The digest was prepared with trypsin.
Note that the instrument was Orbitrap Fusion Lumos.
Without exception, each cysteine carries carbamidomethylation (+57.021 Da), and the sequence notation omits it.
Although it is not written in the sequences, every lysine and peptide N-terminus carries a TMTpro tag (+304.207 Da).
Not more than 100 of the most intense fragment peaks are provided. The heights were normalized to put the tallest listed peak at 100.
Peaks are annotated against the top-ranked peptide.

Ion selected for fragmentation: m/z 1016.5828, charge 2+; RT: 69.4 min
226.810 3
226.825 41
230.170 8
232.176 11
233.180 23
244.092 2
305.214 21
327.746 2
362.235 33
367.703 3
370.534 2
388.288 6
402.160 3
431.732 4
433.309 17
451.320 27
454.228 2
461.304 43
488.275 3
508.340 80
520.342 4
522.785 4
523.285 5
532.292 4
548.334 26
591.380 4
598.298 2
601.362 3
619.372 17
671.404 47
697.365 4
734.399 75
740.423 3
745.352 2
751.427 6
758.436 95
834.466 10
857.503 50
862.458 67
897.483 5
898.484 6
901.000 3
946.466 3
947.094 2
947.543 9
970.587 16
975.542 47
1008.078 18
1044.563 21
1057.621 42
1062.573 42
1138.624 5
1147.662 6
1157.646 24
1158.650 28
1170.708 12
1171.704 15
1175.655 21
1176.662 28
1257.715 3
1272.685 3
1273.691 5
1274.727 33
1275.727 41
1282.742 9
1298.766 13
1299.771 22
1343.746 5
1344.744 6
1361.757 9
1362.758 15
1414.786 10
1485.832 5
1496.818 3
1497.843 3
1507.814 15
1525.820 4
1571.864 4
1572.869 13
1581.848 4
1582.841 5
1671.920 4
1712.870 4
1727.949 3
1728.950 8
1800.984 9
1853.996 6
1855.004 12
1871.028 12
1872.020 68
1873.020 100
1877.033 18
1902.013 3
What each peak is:
- y1 +K, 451.320
- y2 +G, 508.340
- y3 +Y, 671.404
- y4 +S, 758.436
- y5 +V, 857.503
- y6 +I, 970.587
- y7 +S, 1057.621
- y8 +I, 1170.708
- y9 +Q, 1298.766
- y12 +SAD, 1571.864
- b1 +G, 362.235
- b2 +V, 461.304
- b3 +S, 548.334
- b4 +A, 619.372
- b5 +D, 734.399
- b6 +Q, 862.458
- b7 +I, 975.542
- b8 +S, 1062.573
- b9 +I, 1175.655
- b10 +V, 1274.727
- b11 +S, 1361.757
- b13 +YG, 1581.848
- y4-H2O, 740.423
- b4-H2O, 601.362
- b8-H2O, 1044.563
- b9-H2O, 1157.646
- b11-H2O, 1343.746
- a2, 433.309
- a3, 520.342
- a4, 591.380
- a6, 834.466
- a7, 947.543
- a9, 1147.662
- internal DQ, 244.092
- internal SADQ, 402.160
- whole tag, 305.214
- b9-H2O isotope, 1158.650
- y8 isotope, 1171.704
- b9 isotope, 1176.662
- b10 isotope, 1275.727
- b11-H2O isotope, 1344.744
- b11 isotope, 1362.758
- b13 isotope, 1582.841
Candidates, best first:
1. GVSADQISIVSYGK (99%)
Modifications: only the fixed ones
Elemental formula: C78[13C]14H152N18[15N]4O28
Calculated monoisotopic mass: 2031.1498 Da
Matched intensity: 67%
Precursor neutral mass: 2031.151 Da
Residues the ladder does not order: none